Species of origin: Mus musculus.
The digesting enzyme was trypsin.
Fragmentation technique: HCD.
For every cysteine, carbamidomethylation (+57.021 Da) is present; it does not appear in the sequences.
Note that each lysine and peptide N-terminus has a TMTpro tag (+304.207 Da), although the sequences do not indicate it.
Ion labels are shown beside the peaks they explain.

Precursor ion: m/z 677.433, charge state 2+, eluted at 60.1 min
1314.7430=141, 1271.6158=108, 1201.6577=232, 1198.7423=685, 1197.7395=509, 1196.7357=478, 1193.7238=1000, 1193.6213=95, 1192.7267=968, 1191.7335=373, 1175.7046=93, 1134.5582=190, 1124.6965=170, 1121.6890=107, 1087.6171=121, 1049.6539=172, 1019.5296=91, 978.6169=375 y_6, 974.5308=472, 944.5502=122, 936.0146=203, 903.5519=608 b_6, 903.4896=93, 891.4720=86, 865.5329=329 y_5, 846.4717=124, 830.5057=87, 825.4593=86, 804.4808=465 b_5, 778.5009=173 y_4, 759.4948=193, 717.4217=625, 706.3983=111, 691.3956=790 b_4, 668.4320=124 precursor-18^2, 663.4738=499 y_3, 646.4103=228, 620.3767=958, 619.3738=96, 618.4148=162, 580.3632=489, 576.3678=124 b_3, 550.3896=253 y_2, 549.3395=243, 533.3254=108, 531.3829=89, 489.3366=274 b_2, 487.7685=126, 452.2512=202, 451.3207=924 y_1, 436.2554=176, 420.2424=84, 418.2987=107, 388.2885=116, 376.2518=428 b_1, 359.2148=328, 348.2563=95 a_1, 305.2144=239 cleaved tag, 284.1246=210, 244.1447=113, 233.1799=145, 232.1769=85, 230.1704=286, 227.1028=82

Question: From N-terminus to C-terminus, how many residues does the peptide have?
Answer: It has 7 residues.

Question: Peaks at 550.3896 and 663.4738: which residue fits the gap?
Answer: They sit 113.0842 apart, and that matches leucine or isoleucine (L/I) (residue mass 113.0841).

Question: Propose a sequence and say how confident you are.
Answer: ALSDLVK - almost certain
Another precursor seems to contribute: MLAPEGALNIHEK (3+, m/z 677.72): 549.3395 = b_2 | 580.3632 = y_2 | 620.3767 = b_3 | 717.4217 = y_3 | 830.5057 = y_4 | 846.4717 = b_5 | 903.4896 = b_6 | 944.5502 = y_5 | 974.5308 = b_7 | 1087.6171 = b_8 | 1201.6577 = b_9 | 1314.7430 = b_10